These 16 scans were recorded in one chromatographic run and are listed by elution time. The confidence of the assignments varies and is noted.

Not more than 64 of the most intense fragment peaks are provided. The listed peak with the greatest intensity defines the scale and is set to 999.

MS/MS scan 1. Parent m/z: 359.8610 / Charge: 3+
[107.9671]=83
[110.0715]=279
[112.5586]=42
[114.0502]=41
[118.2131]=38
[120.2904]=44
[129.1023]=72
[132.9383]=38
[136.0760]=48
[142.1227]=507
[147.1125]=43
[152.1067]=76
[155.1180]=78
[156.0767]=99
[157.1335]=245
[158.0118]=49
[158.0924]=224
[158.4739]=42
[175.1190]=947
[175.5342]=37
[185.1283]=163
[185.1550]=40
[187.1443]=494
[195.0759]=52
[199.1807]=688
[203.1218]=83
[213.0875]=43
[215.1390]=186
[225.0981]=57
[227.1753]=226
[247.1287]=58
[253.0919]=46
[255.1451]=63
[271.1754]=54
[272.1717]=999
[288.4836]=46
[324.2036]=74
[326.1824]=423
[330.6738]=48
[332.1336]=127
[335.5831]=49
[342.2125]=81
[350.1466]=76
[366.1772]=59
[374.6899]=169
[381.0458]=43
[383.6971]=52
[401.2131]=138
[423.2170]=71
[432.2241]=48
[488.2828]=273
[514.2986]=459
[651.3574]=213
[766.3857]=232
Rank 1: ITPDHLEPR
Confidence in the match: almost certain
Peak labels:
175.1190  y1
272.1717  y2
401.2131  y3
514.2986  y4
651.3574  y5
326.1824  y5(2+)
766.3857  y6
383.6971  y6(2+)
432.2241  y7(2+)
288.4836  y7(3+)
215.1390  b2
158.0924  y1-NH3
255.1451  y2-NH3
374.6899  y6-H2O(2+)
423.2170  y7-H2O(2+)
187.1443  a2
213.0875  int. PD
225.0981  int. DH-CO
253.0919  int. DH
350.1466  int. PDH
366.1772  int. DHL
110.0715  imm(H)

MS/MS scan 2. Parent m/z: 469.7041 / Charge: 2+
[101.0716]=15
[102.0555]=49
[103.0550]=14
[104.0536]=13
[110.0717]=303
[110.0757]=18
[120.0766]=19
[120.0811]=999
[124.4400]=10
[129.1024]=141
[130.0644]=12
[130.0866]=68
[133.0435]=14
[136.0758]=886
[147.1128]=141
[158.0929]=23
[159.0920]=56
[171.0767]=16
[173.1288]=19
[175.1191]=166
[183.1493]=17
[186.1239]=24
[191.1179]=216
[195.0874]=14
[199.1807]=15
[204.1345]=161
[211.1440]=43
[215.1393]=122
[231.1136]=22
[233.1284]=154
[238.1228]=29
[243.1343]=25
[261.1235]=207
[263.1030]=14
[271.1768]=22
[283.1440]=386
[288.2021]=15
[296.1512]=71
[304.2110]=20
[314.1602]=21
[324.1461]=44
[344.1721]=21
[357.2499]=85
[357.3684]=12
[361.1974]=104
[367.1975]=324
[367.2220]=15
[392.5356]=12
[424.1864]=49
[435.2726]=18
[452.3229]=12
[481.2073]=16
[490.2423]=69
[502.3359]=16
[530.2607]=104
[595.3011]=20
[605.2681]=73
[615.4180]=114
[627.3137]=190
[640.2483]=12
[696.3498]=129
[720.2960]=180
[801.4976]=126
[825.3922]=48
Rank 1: AFDDEWR
Confidence in the match: highly likely
Peak labels:
175.1191  y1
361.1974  y2
490.2423  y3
605.2681  y4
720.2960  y5
158.0929  y1-NH3
344.1721  y2-NH3
191.1179  a2
102.0555  imm(E)
120.0811  imm(F)
159.0920  imm(W)

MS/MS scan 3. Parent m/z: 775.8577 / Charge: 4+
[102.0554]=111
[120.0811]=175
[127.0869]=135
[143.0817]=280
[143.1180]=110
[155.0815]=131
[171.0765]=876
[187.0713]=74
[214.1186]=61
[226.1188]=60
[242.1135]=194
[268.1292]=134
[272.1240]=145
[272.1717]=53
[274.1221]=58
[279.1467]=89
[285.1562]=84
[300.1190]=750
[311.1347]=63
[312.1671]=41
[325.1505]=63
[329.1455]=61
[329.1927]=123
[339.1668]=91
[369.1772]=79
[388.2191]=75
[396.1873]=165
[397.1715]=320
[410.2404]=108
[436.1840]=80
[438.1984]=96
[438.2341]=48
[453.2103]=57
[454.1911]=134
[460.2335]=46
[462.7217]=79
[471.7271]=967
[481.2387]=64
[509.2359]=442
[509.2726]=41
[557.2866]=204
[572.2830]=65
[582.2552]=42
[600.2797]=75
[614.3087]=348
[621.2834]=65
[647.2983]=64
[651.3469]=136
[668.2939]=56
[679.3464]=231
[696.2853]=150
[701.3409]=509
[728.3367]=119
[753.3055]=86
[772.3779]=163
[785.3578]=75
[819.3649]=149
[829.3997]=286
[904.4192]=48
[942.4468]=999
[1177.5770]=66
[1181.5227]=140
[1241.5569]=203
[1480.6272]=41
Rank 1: GLP[+15.9949]GPP[+15.9949]GAP[+15.9949]GPQGFQGPP[+15.9949]GEP[+15.9949]GEP[+15.9949]GASGPMGPR
Confidence in the match: less likely
Peak labels:
272.1717  y2
329.1927  y3
460.2335  y4
557.2866  y5
279.1467  y5(2+)
614.3087  y6
701.3409  y7
772.3779  y8
829.3997  y9
942.4468  y10
471.7271  y10(2+)
1241.5569  y13
621.2834  y13(2+)
819.3649  y17(2+)
438.2341  b5
679.3464  b8
312.1671  y3-NH3
462.7217  y10-H2O(2+)
143.1180  a2
410.2404  a5
651.3469  a8
127.0869  int. GP-CO
143.0817  int. P[+15.9949]G-CO
155.0815  int. GP
171.0765  int. P[+15.9949]G
187.0713  int. GE
226.1188  int. PQ
242.1135  int. P[+15.9949]GA
268.1292  int. P[+15.9949]GP
300.1190  int. P[+15.9949]GE
325.1505  int. GPP[+15.9949]G
329.1455  int. P[+15.9949]GAS
339.1668  int. PP[+15.9949]GA
396.1873  int. P[+15.9949]GPQ
397.1715  int. PP[+15.9949]GE
438.1984  int. P[+15.9949]GPP[+15.9949]G
453.2103  int. P[+15.9949]GPQG
509.2359  int. P[+15.9949]GPP[+15.9949]GA
600.2797  int. P[+15.9949]GPQGF
102.0554  imm(E)
120.0811  imm(F)

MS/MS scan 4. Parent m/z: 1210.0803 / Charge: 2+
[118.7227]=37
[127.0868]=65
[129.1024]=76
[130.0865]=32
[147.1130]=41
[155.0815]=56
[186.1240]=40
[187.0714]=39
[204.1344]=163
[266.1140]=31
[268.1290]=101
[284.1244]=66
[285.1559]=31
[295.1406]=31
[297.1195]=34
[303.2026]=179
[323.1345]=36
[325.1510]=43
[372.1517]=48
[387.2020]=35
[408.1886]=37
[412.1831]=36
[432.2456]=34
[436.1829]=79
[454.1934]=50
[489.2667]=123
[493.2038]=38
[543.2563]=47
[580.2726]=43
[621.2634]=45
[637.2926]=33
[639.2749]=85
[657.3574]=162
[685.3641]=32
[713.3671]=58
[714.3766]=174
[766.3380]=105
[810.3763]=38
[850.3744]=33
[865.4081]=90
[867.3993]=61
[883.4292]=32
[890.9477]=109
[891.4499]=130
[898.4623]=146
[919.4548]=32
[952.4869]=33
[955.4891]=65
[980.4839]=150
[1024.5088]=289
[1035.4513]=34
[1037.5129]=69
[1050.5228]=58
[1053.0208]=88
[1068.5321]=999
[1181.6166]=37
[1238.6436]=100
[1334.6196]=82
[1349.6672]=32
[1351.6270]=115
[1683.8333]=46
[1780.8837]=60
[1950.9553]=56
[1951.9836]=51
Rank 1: RTTDMMFGGKQVVVC[+57.0215]GYGEVGK
Confidence in the match: more likely than not
Peak labels:
147.1130  y1
204.1344  y2
303.2026  y3
432.2456  y4
489.2667  y5
129.1024  y1-H2O
130.0865  y1-NH3
186.1240  y2-H2O

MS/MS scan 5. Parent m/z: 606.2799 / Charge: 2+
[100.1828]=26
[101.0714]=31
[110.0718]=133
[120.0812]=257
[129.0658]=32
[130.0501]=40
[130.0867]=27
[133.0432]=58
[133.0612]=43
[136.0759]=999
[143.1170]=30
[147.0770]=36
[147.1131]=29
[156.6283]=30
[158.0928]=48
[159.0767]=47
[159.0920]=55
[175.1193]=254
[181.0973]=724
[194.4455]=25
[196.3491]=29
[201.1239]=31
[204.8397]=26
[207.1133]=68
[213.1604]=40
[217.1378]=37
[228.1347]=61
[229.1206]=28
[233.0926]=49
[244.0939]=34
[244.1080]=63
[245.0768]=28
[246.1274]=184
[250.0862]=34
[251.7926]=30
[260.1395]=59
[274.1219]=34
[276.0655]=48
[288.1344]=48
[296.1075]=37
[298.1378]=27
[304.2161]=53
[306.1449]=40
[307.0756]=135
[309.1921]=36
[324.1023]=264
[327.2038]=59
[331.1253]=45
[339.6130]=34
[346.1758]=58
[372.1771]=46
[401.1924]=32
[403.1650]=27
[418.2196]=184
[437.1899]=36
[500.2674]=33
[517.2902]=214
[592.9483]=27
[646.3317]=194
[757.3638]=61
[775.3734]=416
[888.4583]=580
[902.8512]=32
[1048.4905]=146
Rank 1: YC[+57.0215]LEEVGWR
Confidence in the match: almost certain
Peak labels:
175.1193  y1
418.2196  y3
517.2902  y4
646.3317  y5
775.3734  y6
888.4583  y7
1048.4905  y8
324.1023  b2
437.1899  b3
158.0928  y1-NH3
401.1924  y3-NH3
500.2674  y4-NH3
757.3638  y6-H2O
296.1075  a2
201.1239  int. EV-CO
229.1206  int. EV
244.1080  int. GW
246.1274  int. C[+57.0215]L-CO
274.1219  int. C[+57.0215]L
372.1771  int. LEE
403.1650  int. C[+57.0215]LE
133.0432  imm(C(cam))
136.0759  imm(Y)
159.0920  imm(W)

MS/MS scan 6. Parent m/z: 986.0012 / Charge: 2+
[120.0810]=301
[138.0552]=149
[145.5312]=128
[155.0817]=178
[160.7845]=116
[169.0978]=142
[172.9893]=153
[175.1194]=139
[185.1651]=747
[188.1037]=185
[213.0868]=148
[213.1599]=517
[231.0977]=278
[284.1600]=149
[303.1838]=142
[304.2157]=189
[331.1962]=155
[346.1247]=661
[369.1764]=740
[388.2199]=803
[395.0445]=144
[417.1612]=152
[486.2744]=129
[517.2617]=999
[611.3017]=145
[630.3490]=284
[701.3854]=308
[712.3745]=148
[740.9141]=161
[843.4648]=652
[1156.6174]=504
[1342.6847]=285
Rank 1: IVTEDAGEGGLDLAIEGPSK
Confidence in the match: highly likely
Peak labels:
331.1962  y3
388.2199  y4
517.2617  y5
630.3490  y6
701.3854  y7
1156.6174  y12
1342.6847  y14
213.1599  b2
611.3017  b6-H2O
185.1651  a2
155.0817  int. GP
213.0868  int. TE-H2O
231.0977  int. TE
346.1247  int. TED
417.1612  int. TEDA

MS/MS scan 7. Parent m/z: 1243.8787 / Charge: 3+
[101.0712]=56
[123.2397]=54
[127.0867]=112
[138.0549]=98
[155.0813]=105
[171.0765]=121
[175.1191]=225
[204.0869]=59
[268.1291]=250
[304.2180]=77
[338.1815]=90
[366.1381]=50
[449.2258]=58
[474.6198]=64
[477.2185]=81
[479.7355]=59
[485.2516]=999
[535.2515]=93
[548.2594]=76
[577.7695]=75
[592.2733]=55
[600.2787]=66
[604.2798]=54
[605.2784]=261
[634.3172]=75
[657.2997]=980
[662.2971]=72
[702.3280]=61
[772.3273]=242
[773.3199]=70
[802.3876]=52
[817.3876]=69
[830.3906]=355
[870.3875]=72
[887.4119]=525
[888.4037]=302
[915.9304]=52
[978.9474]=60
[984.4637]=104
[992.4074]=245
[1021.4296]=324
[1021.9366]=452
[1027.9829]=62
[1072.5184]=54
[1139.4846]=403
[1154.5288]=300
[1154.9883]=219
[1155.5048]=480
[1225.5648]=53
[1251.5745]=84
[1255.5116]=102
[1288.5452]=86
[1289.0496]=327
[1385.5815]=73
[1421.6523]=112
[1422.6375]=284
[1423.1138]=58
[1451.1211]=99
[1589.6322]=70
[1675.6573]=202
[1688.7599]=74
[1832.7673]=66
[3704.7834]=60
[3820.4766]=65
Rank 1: GPQGHQGPAGPP[+15.9949]GPP[+15.9949]GP[+15.9949]PGPP[+15.9949]GVSGGGYDFGYDGDFYR
Confidence in the match: less likely
Other candidates: GPQGHQGPAGPP[+15.9949]GPP[+15.9949]GPP[+15.9949]GP[+15.9949]PGVSGGGYDFGYDGDFYR (less likely)
Peak labels (first sequence):
175.1191  y1
338.1815  y2
485.2516  y3
600.2787  y4
657.2997  y5
772.3273  y6
992.4074  y8
1139.4846  y9
1675.6573  y15
1021.4296  y19(2+)
1154.9883  y22(2+)
1288.5452  y25(2+)
155.0813  b2
477.2185  b5
605.2784  b6
662.2971  b7
830.3906  b9
887.4119  b10
984.4637  b11
1154.5288  b13
577.7695  b13(2+)
1251.5745  b14
1421.6523  b16
1688.7599  b19
1027.9829  b23(2+)
870.3875  b10-NH3
702.3280  b16-H2O(2+)
127.0867  a2
449.2258  a5
171.0765  int. P[+15.9949]G
268.1291  int. GPP[+15.9949]
535.2515  int. PP[+15.9949]GPP[+15.9949]G
548.2594  int. PQGHQ
101.0712  imm(Q)
1021.9366  y19(2+) 13C

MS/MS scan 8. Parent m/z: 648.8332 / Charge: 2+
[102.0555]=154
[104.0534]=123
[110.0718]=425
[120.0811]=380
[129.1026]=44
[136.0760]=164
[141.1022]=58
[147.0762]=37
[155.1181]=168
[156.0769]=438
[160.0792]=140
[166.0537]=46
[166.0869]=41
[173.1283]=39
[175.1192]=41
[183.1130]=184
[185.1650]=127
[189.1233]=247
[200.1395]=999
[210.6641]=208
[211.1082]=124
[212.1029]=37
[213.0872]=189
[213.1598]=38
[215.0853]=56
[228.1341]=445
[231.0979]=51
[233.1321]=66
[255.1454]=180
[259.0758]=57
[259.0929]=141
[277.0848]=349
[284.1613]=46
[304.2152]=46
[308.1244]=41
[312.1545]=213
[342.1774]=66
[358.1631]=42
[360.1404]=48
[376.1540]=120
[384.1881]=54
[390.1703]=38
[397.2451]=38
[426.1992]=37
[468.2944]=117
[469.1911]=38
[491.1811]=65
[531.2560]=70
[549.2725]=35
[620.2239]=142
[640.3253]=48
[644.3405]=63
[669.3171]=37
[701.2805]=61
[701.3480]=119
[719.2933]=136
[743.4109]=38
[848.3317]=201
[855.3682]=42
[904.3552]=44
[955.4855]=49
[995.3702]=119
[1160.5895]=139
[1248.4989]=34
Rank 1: NINPDVLFEVH
Confidence in the match: almost certain
Peak labels:
156.0769  y1
255.1454  y2
384.1881  y3
531.2560  y4
644.3405  y5
743.4109  y6
955.4855  y8
228.1341  b2
342.1774  b3
211.1082  b2-NH3
200.1395  a2
640.3253  p-NH3(2+)
185.1650  int. VL-CO
212.1029  int. NP
213.0872  int. PD
213.1598  int. VL
312.1545  int. PDV
426.1992  int. NPDV
701.3480  int. PDVLFE
102.0555  imm(E)
110.0718  imm(H)
120.0811  imm(F)

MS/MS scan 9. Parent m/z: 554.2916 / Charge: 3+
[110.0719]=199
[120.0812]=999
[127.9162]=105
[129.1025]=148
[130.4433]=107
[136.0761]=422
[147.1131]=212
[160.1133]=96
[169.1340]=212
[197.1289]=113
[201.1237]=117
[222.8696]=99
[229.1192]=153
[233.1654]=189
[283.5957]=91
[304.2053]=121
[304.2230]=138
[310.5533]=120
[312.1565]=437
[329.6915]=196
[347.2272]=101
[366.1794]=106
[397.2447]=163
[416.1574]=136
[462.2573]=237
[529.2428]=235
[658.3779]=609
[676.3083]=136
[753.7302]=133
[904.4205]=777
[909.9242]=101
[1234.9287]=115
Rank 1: FLDHYLDVPVDLSK
Confidence in the match: highly likely
Peak labels:
147.1131  y1
347.2272  y3
462.2573  y4
658.3779  y6
329.6915  y6(2+)
676.3083  b5
904.4205  b7
129.1025  y1-H2O
233.1654  a2
169.1340  int. VP-CO
197.1289  int. VP
201.1237  int. LS
229.1192  int. LD
312.1565  int. DVP
366.1794  int. LDH
416.1574  int. DHY
529.2428  int. LDHY
110.0719  imm(H)
120.0812  imm(F)
136.0761  imm(Y)

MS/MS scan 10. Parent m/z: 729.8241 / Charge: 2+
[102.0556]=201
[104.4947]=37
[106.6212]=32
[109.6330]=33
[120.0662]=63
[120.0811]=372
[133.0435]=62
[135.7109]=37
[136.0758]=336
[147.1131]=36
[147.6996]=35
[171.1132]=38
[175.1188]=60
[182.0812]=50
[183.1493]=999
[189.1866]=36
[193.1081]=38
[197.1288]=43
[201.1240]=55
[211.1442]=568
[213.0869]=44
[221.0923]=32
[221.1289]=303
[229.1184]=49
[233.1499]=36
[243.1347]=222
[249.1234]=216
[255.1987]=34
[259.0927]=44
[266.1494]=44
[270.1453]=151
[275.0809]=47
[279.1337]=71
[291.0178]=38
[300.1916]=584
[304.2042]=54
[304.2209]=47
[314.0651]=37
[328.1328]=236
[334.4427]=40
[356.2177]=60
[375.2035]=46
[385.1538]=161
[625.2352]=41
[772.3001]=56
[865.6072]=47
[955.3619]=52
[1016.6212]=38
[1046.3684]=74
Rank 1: TFTDC[+57.0215]FNC[+57.0215]LPIA
Confidence in the match: more likely than not
Peak labels:
300.1916  y3
249.1234  b2
625.2352  b5
772.3001  b6
1046.3684  b8
221.1289  a2
120.0811  imm(F)
133.0435  imm(C(cam))

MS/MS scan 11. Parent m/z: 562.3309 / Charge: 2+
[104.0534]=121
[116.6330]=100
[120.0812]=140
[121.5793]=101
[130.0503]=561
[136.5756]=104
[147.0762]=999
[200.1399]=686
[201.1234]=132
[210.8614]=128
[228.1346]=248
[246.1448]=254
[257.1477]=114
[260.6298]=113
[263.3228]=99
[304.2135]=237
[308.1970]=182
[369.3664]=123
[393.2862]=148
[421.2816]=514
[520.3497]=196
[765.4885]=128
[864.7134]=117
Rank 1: NLMPPLLVVQ
Confidence in the match: highly likely
Peak labels:
147.0762  y1
246.1448  y2
765.4885  y7
228.1346  b2
130.0503  y1-NH3
200.1399  a2
308.1970  int. PPL
421.2816  int. PPLL
520.3497  int. PPLLV
104.0534  imm(M)

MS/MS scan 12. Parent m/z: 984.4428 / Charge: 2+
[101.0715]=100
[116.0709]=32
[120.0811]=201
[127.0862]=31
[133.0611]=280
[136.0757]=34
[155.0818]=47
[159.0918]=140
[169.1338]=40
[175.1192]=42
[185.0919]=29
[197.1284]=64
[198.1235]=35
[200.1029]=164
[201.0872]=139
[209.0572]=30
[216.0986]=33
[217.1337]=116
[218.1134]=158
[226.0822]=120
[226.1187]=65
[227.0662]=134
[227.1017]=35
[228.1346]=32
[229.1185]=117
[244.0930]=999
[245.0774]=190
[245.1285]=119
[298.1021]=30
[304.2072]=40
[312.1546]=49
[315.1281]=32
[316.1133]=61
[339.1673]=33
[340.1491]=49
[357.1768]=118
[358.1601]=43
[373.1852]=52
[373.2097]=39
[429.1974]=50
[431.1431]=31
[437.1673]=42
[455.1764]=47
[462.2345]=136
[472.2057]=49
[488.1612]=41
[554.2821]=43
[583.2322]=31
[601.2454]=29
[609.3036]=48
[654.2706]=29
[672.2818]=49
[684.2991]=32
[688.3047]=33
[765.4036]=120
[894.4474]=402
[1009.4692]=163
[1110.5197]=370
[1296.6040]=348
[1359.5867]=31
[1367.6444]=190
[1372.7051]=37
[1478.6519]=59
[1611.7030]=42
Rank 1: DQLDEAWTDERFPFQA
Confidence in the match: almost certain
Peak labels:
218.1134  y2
462.2345  y4
609.3036  y5
765.4036  y6
894.4474  y7
1009.4692  y8
1110.5197  y9
1296.6040  y10
1367.6444  y11
1611.7030  y13
244.0930  b2
357.1768  b3
472.2057  b4
601.2454  b5
672.2818  b6
1359.5867  b11
200.1029  y2-H2O
201.0872  y2-NH3
226.0822  b2-H2O
227.0662  b2-NH3
339.1673  b3-H2O
340.1491  b3-NH3
455.1764  b4-NH3
583.2322  b5-H2O
654.2706  b6-H2O
216.0986  a2
217.1337  int. FP-CO
229.1185  int. LD
245.0774  int. DE
245.1285  int. FP
298.1021  int. DEA-H2O
316.1133  int. DEA
358.1601  int. LDE
373.1852  int. PFQ
429.1974  int. LDEA
101.0715  imm(Q)
120.0811  imm(F)
159.0918  imm(W)

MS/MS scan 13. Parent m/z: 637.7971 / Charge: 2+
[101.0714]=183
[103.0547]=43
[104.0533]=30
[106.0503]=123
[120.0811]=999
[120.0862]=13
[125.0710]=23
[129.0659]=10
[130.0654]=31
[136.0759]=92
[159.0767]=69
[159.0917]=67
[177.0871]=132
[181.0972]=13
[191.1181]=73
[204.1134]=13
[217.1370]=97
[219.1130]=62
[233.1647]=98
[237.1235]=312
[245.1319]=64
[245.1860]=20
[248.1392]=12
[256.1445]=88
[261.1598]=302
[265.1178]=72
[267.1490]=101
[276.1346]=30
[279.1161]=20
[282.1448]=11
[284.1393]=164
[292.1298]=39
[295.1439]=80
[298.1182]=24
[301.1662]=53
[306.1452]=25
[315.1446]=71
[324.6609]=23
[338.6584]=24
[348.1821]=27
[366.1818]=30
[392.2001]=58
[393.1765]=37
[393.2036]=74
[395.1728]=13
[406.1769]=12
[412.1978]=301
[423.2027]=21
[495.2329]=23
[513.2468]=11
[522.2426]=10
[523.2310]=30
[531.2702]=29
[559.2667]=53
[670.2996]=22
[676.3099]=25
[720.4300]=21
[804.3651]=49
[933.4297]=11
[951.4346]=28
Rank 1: TYQPWQFFAS
Confidence in the match: almost certain
Peak labels:
106.0503  y1
177.0871  y2
265.1178  b2
393.1765  b3
676.3099  b5
804.3651  b6
951.4346  b7
159.0767  y2-H2O
306.1452  y3-H2O
933.4297  b7-H2O
237.1235  a2
191.1181  int. FA-CO
219.1130  int. FA
248.1392  int. QF-CO
256.1445  int. PW-CO
267.1490  int. FF-CO
276.1346  int. QF
284.1393  int. PW
292.1298  int. YQ
295.1439  int. FF
315.1446  int. WQ
366.1818  int. FFA
412.1978  int. QPW
423.2027  int. QFF
559.2667  int. PWQF
101.0714  imm(Q)
120.0811  imm(F)
136.0759  imm(Y)
159.0917  imm(W)

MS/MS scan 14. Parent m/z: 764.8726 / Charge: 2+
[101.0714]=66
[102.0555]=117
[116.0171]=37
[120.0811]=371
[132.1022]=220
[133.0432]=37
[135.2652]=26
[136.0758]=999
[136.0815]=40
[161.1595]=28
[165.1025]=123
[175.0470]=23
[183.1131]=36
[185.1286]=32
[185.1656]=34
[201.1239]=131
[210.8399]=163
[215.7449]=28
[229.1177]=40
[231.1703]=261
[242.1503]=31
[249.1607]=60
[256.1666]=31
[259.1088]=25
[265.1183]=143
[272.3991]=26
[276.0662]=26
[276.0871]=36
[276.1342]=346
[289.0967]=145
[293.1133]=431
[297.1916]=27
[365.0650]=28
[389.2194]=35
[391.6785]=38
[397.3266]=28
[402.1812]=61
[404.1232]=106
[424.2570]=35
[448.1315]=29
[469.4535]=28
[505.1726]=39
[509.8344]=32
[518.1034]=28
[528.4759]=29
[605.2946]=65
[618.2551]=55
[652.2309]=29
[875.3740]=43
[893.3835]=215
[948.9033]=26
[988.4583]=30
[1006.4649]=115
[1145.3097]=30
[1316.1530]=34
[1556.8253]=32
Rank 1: FQLTDC[+57.0215]QIYEVL
Confidence in the match: almost certain
Peak labels:
132.1022  y1
231.1703  y2
276.1342  b2
389.2194  b3
605.2946  b5
893.3835  b7
1006.4649  b8
259.1088  b2-NH3
875.3740  b7-H2O
988.4583  b8-H2O
201.1239  int. EV-CO
229.1177  int. EV
242.1503  int. QL
265.1183  int. YE-CO
276.0662  int. DC[+57.0215]
289.0967  int. C[+57.0215]Q
293.1133  int. YE
402.1812  int. C[+57.0215]QI
404.1232  int. DC[+57.0215]Q
505.1726  int. TDC[+57.0215]Q
101.0714  imm(Q)
102.0555  imm(E)
120.0811  imm(F)
133.0432  imm(C(cam))
136.0758  imm(Y)

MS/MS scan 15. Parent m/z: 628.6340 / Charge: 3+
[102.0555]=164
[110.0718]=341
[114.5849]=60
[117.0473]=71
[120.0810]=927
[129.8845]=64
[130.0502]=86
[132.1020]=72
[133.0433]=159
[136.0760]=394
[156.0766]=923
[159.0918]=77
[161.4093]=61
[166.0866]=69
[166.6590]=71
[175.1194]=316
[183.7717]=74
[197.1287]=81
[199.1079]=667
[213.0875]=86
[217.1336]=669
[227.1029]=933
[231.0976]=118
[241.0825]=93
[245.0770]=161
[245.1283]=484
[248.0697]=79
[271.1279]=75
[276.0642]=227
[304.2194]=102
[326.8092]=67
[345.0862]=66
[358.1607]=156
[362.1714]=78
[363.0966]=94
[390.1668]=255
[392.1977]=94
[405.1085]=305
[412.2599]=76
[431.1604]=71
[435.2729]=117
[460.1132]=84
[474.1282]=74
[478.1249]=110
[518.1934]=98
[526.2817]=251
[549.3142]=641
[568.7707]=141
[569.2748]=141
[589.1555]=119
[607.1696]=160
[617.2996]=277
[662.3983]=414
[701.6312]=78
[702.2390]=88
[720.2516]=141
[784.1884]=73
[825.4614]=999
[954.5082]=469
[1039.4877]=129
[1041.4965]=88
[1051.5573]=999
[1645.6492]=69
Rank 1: DSC[+57.0215]DELIPEYLNFIR
Confidence in the match: almost certain
Peak labels:
175.1194  y1
435.2729  y3
549.3142  y4
662.3983  y5
825.4614  y6
954.5082  y7
1051.5573  y8
526.2817  y8(2+)
363.0966  b3
478.1249  b4
607.1696  b5
720.2516  b6
345.0862  b3-H2O
460.1132  b4-H2O
589.1555  b5-H2O
702.2390  b6-H2O
199.1079  int. PE-CO
227.1029  int. PE
245.0770  int. DE
248.0697  int. SC[+57.0215]
276.0642  int. C[+57.0215]D
358.1607  int. DEL
390.1668  int. PEY
405.1085  int. C[+57.0215]DE
518.1934  int. C[+57.0215]DEL
102.0555  imm(E)
120.0810  imm(F)
133.0433  imm(C(cam))
136.0760  imm(Y)

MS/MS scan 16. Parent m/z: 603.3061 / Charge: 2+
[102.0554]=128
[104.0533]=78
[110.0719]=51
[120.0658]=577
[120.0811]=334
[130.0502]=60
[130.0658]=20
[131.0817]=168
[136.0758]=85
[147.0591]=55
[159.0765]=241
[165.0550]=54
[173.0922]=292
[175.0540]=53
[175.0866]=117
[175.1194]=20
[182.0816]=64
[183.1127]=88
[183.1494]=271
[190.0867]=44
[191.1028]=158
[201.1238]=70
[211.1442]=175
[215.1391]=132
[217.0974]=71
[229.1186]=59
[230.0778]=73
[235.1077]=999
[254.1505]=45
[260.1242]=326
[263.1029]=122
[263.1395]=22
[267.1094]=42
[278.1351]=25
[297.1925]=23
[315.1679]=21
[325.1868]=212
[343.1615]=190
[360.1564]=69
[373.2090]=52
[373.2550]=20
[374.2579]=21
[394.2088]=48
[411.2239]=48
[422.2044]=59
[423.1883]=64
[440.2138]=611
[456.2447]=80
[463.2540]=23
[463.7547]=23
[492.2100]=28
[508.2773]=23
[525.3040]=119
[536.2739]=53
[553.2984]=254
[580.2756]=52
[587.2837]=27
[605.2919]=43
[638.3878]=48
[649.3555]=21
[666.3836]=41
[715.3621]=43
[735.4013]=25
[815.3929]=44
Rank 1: DFPLNDLLSAT
Confidence in the match: almost certain
Peak labels:
120.0658  y1
191.1028  y2
278.1351  y3
263.1029  b2
360.1564  b3
587.2837  b5
815.3929  b7
102.0554  y1-H2O
173.0922  y2-H2O
260.1242  y3-H2O
373.2090  y4-H2O
715.3621  y7-H2O
235.1077  a2
131.0817  int. SA-CO
159.0765  int. SA
183.1127  int. LS-H2O
183.1494  int. PL-CO
201.1238  int. LS
211.1442  int. PL
229.1186  int. DL
230.0778  int. ND
325.1868  int. PLN
343.1615  int. LND
440.2138  int. PLND
456.2447  int. LNDL
553.2984  int. PLNDL
666.3836  int. PLNDLL
120.0811  imm(F)

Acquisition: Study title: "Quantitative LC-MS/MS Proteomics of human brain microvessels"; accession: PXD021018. Organism of origin: Homo sapiens. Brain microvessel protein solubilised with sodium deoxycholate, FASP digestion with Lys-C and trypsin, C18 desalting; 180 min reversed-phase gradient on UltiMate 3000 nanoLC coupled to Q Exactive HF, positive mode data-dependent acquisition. The sample: material: brain microvessels; extract: tryptic peptides (FASP). The protease used was trypsin. Instrument = Q Exactive HF; fragmentation = HCD.